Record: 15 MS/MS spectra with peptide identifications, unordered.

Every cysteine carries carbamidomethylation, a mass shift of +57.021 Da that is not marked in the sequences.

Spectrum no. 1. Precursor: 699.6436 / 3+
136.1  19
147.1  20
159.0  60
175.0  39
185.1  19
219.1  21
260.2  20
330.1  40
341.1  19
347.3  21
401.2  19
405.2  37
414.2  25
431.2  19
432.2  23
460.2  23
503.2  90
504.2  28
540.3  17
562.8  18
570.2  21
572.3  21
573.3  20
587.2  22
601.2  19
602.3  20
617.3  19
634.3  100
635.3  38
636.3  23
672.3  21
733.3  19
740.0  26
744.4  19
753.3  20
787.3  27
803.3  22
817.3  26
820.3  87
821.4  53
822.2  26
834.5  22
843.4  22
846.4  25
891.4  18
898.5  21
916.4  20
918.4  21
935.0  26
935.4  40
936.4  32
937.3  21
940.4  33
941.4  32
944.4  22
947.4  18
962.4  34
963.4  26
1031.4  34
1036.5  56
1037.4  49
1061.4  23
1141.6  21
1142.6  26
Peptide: M(+15.99)GEVHYGTAVTDWMAQER - 99%
Formula: C89H133N25O30S2
Monoisotopic mass: 2095.9092 Da
Peak identities: 634.3 y5, 503.2 y4, 820.3 y6, 159.0 imm W, 1036.5 y8, 821.4 y6 13C, 935.4 y7, 175.0 y1, 635.3 y5 13C, 405.2 a4, 962.4 b9, 504.2 y4 13C, 963.4 b9 13C, 414.2 y3-H2O, 1061.4 b10, 432.2 y3, 803.3 y6-NH3, 944.4 b9-H2O, 570.2 b5, 918.4 y7-NH3, 733.3 b6, 617.3 y5-NH3, 136.1 imm Y, 891.4 b8

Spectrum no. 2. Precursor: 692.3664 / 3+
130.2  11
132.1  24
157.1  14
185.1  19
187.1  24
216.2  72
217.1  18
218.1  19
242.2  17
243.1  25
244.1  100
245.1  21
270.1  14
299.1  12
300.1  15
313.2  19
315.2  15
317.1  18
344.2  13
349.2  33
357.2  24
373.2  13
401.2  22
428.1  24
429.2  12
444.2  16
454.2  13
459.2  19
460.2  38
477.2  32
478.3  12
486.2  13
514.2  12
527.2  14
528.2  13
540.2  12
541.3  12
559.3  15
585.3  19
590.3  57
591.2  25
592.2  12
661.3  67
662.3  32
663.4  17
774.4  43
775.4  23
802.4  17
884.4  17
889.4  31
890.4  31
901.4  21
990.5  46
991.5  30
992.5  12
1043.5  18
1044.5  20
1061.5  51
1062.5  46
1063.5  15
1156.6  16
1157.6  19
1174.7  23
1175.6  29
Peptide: GWLETSQVLATDLALQMAK - 99%
Formula: C92H151N23O29S
Monoisotopic mass: 2074.0769 Da
Peak identities: 244.1 b2, 216.2 a2, 661.3 y6, 590.3 y5, 1061.5 y10, 990.5 y9, 774.4 y7, 460.2 y4-NH3, 349.2 y3, 477.2 y4, 662.3 y6 13C, 889.4 y8, 991.5 y9 13C, 591.2 y5 13C, 357.2 b3, 775.4 y7 13C, 1174.7 y11, 901.4 b8, 1044.5 y10-NH3, 459.2 y4-H2O, 218.1 y2, 1043.5 y10-H2O, 884.4 b8-NH3, 802.4 b7, 1156.6 y11-H2O, 559.3 a5, 486.2 b4, 478.3 y4 13C

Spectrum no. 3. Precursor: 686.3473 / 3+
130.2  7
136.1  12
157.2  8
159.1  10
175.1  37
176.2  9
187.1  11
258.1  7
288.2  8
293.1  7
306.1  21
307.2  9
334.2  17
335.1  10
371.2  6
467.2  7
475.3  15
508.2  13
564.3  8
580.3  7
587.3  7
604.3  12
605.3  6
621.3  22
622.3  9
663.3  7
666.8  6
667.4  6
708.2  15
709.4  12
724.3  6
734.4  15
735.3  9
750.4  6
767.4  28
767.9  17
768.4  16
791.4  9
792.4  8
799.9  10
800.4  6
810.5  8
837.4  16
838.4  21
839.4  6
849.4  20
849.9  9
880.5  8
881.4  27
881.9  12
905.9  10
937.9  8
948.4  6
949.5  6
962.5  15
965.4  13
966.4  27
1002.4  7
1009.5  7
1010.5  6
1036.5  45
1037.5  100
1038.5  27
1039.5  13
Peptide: HQQNILGEQEIYESQLK - 90%
Formula: C89H141N25O31
Monoisotopic mass: 2056.0225 Da
Peak identities: 767.4 y6, 621.3 b5, 734.4 b6, 475.3 y4, 508.2 b4, 136.1 imm Y, 604.3 y5, 735.3 b6 13C, 622.3 b5 13C, 791.4 b7, 880.5 y7, 580.3 b10-H2O++, 1009.5 y8, 587.3 y5-NH3, 750.4 y6-NH3, 371.2 y3-NH3

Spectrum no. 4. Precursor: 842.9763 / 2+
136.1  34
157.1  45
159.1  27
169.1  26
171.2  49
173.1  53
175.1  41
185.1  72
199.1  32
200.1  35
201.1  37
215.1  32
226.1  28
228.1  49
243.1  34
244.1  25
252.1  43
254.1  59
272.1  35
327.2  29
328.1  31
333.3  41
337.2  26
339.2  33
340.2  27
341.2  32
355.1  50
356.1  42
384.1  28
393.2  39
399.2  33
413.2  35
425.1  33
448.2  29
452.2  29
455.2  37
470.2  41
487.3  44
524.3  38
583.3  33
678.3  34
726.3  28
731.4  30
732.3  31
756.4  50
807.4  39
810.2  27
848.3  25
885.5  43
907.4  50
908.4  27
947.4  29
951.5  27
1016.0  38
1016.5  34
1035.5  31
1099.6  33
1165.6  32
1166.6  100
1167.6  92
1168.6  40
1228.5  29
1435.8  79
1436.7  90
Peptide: INQTETLVDAINLLK - 90%
Formula: C74H129N19O25
Monoisotopic mass: 1683.9407 Da
Peak identities: 228.1 b2, 487.3 y4, 885.5 y8, 200.1 a2, 339.2 b3-NH3, 1099.6 y10, 328.1 a3, 1228.5 y11

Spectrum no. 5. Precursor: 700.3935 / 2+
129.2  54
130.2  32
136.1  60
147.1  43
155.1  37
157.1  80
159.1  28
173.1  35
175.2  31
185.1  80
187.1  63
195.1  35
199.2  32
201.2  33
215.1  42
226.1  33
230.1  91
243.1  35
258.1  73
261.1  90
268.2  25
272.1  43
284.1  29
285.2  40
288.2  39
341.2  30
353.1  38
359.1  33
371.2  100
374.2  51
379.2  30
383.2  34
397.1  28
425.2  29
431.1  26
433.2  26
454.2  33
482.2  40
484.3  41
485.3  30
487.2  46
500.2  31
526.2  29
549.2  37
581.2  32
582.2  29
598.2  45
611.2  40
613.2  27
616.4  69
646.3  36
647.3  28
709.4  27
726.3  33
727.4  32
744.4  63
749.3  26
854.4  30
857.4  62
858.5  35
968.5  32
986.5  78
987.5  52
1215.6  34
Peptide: LATQELQELLNK - 99%
Formula: C61H106N16O21
Monoisotopic mass: 1398.7718 Da
Peak identities: 261.1 y2, 157.1 a2, 185.1 b2, 986.5 y8, 258.1 a3, 616.4 y5, 744.4 y6, 857.4 y7, 987.5 y8 13C, 374.2 y3, 487.2 y4, 147.1 y1, 243.1 y2-H2O, 858.5 y7 13C, 1215.6 y10, 526.2 b5-NH3, 397.1 b4-NH3, 268.2 b3-H2O

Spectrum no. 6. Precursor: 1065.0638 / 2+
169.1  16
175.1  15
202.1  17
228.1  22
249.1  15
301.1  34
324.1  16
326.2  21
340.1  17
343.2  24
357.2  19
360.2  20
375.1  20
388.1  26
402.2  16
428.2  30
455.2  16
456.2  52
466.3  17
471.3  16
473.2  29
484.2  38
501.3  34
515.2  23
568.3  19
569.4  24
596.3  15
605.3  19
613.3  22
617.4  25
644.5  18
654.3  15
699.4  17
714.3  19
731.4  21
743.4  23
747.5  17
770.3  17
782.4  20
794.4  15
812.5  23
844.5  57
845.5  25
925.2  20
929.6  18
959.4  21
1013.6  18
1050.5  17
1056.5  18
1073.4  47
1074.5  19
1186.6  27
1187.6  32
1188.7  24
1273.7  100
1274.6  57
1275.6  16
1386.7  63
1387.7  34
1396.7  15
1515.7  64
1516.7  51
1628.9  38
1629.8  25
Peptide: LSSNVIELSLNDLNNQTVR - 99%
Formula: C89H153N27O33
Monoisotopic mass: 2128.1124 Da
Peak identities: 1273.7 y11, 1515.7 y13, 1386.7 y12, 1274.6 y11 13C, 844.5 y7, 1516.7 y13 13C, 1073.4 y9, 1628.9 y14, 484.2 b5-NH3, 501.3 b5, 1387.7 y12 13C, 473.2 a5, 1186.6 y10, 617.4 y5, 1629.8 y14 13C, 845.5 y7 13C, 743.4 b7, 959.4 y8, 731.4 y6, 375.1 y3, 357.2 y3-H2O, 1074.5 y9 13C, 714.3 y6-NH3, 402.2 b4, 596.3 b6-H2O, 175.1 y1

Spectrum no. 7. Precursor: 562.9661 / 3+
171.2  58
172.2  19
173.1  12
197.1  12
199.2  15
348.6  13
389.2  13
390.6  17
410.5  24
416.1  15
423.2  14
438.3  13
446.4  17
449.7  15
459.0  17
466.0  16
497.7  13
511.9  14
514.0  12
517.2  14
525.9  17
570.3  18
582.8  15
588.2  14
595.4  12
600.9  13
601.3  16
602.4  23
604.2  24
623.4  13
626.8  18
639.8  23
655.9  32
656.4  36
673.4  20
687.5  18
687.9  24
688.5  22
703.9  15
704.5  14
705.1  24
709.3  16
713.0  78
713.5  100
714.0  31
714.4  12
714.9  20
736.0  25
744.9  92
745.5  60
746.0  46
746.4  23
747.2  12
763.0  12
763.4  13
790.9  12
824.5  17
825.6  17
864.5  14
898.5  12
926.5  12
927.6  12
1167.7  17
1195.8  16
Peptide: VVDGLGRPIDGKGEM(+15.99)K - 90%
Formula: C71H123N21O24S
Monoisotopic mass: 1685.8771 Da
Peak identities: 744.9 y14++, 171.2 a2, 604.2 b12++, 602.4 y11++, 688.5 b14-H2O++, 687.5 y13++, 199.2 b2, 423.2 y3, 511.9 b10++, 763.4 y7-NH3, 595.4 b12-H2O++

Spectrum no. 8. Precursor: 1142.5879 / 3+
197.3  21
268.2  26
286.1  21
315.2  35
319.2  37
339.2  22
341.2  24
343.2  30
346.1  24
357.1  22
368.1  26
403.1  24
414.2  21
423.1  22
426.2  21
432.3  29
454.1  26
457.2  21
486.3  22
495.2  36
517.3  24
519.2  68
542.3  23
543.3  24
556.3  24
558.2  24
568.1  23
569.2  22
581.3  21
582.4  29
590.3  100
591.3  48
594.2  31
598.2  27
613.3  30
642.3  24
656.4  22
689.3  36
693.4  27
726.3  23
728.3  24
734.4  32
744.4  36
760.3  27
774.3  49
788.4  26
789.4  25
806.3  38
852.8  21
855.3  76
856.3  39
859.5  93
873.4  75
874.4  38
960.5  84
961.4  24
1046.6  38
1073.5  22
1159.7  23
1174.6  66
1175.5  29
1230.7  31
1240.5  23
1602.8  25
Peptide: ELEGGCQVPIGVNTQIEGEQLTLTGLVASLDGK - 90%
Formula: C146H245N39O53S
Monoisotopic mass: 3424.7396 Da
Peak identities: 590.3 y6, 859.5 y9, 960.5 y10, 855.3 b8-H2O, 873.4 b8, 519.2 y5, 1174.6 y12, 774.3 b7, 591.3 y6 13C, 856.3 b8-H2O 13C, 874.4 b8 13C, 319.2 y3, 689.3 y7, 432.3 y4, 1175.5 y12 13C, 1602.8 b31-H2O++, 961.4 y10 13C, 542.3 b10++, 1073.5 y11, 486.3 b5, 414.2 y4-H2O

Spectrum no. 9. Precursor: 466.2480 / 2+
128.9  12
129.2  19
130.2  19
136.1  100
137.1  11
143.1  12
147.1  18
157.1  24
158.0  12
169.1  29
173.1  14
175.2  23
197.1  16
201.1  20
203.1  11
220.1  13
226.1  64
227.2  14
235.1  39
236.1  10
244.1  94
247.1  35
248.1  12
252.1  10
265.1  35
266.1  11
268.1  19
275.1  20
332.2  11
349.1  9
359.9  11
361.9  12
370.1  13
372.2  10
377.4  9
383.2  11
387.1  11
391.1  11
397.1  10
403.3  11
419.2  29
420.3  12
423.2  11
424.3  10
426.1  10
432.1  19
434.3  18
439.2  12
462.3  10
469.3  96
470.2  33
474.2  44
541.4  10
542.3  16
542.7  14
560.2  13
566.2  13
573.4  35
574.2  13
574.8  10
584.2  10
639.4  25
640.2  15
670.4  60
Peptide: EYGLPQPK - 99%
Formula: C43H66N10O13
Monoisotopic mass: 930.4811 Da
Peak identities: 136.1 imm Y, 469.3 y4, 244.1 y2, 226.1 y2-H2O, 670.4 b6-H2O, 235.1 y4++, 265.1 a2, 470.2 y4 13C, 639.4 y6, 275.1 b2-H2O, 147.1 y1, 542.3 b5-H2O, 560.2 b5, 332.2 b3-H2O, 372.2 y3

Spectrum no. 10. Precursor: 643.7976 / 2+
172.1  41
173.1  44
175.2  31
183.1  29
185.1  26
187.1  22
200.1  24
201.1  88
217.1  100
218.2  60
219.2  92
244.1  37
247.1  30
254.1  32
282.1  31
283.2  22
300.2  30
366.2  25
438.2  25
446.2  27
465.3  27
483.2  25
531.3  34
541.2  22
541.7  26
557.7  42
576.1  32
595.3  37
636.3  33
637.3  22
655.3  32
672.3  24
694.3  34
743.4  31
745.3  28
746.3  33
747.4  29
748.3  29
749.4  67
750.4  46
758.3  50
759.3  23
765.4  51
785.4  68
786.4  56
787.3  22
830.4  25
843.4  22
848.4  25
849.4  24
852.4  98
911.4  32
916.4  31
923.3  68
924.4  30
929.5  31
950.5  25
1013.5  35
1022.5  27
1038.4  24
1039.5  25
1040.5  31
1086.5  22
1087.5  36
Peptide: EAVASAYLCM(+15.99)R - 90%
Formula: C53H87N15O18S2
Monoisotopic mass: 1285.5795 Da
Peak identities: 201.1 b2, 758.3 y5, 173.1 a2, 595.3 y4, 175.2 y1, 282.1 b3-H2O, 916.4 y7, 300.2 b3, 183.1 b2-H2O, 759.3 y5 13C, 1086.5 y9

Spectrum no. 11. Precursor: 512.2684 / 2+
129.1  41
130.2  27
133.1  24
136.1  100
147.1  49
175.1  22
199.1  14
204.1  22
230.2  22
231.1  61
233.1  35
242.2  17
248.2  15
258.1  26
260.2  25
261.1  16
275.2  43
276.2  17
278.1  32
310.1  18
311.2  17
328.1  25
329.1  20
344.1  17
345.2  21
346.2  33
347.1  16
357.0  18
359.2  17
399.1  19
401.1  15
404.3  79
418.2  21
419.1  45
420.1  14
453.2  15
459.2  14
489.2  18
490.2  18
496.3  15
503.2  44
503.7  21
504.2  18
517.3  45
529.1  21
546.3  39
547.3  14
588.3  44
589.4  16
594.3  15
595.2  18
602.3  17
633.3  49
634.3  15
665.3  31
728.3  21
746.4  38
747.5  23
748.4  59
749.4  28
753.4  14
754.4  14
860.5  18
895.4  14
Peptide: QFCAIGSLK - 99%
Formula: C45H74N12O13S
Monoisotopic mass: 1022.5219 Da
Peak identities: 404.3 y4, 748.4 y7, 147.1 y1, 419.1 b3-NH3, 517.3 y5, 588.3 y6, 503.2 prec-H2O++, 129.1 y1-H2O, 749.4 y7 13C, 258.1 b2-H2O, 260.2 y2, 418.2 b3-H2O, 490.2 b4-NH3, 489.2 b4-H2O, 860.5 b8-NH3, 242.2 y2-H2O, 602.3 b5-H2O, 589.4 y6 13C, 248.2 a2, 420.1 b3-NH3 13C, 895.4 y8

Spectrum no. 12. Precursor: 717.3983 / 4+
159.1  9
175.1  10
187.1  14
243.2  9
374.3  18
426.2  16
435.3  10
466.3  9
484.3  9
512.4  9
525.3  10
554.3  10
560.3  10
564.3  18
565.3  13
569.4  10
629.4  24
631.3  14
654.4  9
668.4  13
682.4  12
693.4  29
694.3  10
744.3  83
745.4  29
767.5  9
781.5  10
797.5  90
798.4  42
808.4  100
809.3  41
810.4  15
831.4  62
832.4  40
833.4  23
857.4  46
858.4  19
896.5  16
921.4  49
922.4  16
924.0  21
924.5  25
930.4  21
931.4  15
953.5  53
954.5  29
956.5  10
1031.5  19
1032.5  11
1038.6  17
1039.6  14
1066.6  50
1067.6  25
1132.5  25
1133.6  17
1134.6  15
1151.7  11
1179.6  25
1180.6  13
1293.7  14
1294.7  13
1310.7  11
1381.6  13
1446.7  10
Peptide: LRLEGIDVGLINKPTLNVIDEEM(+15.99)LR - 99%
Formula: C125H216N34O40S
Monoisotopic mass: 2865.5634 Da
Peak identities: 808.4 y6, 797.5 b7, 953.5 b9, 1066.6 b10, 921.4 y7, 798.4 b7 13C, 809.3 y6 13C, 954.5 b9 13C, 693.4 y5, 924.5 b17++, 1067.6 b10 13C, 1179.6 b11, 564.3 y4, 1038.6 a10, 922.4 y7 13C, 896.5 b8, 1134.6 y9, 1293.7 b12, 1180.6 b11 13C, 1294.7 b12 13C, 682.4 b6, 1151.7 a11, 694.3 y5 13C, 435.3 y3, 569.4 b5, 175.1 y1, 484.3 a4, 512.4 b4, 654.4 a6

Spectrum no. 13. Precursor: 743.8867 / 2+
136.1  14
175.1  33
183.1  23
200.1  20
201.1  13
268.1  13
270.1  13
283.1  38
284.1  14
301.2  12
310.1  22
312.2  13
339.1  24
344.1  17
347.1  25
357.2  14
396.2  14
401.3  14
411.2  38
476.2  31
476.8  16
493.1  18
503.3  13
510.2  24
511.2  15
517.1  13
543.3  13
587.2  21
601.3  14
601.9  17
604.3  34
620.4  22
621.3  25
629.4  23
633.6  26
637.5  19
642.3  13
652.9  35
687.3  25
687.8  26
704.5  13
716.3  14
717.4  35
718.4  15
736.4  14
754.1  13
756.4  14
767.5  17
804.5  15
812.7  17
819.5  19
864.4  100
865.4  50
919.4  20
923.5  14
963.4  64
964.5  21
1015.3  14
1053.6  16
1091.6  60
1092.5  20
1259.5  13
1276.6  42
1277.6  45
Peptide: IPGQQVFLQEGDR - 99%
Formula: C65H103N19O21
Monoisotopic mass: 1485.7576 Da
Peak identities: 864.4 y7, 963.4 y8, 1091.6 y9, 865.4 y7 13C, 1276.6 y11, 717.4 y6, 604.3 y5, 175.1 y1, 476.2 y4, 687.3 y12++, 347.1 y3, 183.1 a2, 964.5 y8 13C, 1092.5 y9 13C, 718.4 y6 13C, 396.2 b4, 268.1 b3

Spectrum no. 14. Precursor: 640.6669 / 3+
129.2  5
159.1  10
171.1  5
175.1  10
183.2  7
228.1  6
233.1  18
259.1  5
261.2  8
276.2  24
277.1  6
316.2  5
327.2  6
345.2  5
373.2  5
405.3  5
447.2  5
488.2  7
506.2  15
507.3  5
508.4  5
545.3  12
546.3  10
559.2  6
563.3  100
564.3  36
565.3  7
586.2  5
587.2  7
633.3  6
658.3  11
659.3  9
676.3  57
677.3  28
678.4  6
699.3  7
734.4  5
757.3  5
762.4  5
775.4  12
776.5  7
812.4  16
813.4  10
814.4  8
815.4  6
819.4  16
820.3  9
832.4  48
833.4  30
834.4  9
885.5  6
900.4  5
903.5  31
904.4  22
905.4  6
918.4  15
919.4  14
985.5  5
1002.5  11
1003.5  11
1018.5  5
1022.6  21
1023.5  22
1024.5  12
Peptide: FLADWEGVVAGVIGTETR - 99%
Formula: C87H134N22O27
Monoisotopic mass: 1918.9789 Da
Peak identities: 563.3 y5, 676.3 y6, 832.4 y8, 564.3 y5 13C, 903.5 y9, 833.4 y8 13C, 677.3 y6 13C, 276.2 y2, 904.4 y9 13C, 233.1 a2, 819.4 b7, 918.4 b8, 506.2 y4, 775.4 y7, 1002.5 y10, 658.3 y6-H2O, 159.1 imm W, 175.1 y1, 820.3 b7 13C, 261.2 b2, 776.5 y7 13C, 488.2 y4-H2O, 885.5 y9-H2O, 633.3 b5, 507.3 y4 13C, 762.4 b6, 900.4 b8-H2O, 985.5 y10-NH3, 447.2 b4, 405.3 y3, 757.3 y7-H2O, 259.1 y2-NH3

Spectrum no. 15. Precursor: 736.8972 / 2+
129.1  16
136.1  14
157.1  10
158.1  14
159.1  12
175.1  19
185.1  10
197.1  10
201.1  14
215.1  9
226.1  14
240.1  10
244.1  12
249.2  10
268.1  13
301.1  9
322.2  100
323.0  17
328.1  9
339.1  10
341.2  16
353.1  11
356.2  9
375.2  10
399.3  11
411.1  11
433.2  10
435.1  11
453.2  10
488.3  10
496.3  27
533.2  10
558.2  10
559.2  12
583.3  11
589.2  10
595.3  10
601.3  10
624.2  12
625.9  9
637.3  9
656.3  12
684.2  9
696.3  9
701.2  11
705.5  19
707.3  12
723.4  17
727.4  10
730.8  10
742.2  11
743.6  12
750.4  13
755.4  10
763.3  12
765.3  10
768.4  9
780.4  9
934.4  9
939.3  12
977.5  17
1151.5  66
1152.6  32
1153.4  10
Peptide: (-17.03)-QRLDNLIISDFR - 99%
Formula: C65H105N19O20
Monoisotopic mass: 1471.7783 Da
Peak identities: 322.2 y2, 1151.5 b10, 1152.6 b10 13C, 496.3 b4, 175.1 y1, 977.5 y8, 723.4 b6, 158.1 y1-NH3, 750.4 y6, 268.1 b2, 353.1 a3, 240.1 a2, 157.1 y1-H2O, 637.3 y5

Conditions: Origin (species): Trichodesmium erythraeum IMS101. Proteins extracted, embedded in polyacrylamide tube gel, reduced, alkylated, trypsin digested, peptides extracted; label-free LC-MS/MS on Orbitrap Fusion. The protein sample was treated with trypsin for digestion. The experiment used Orbitrap Fusion as its mass spectrometer. Fragment m/z values are accurate only to about 0.5.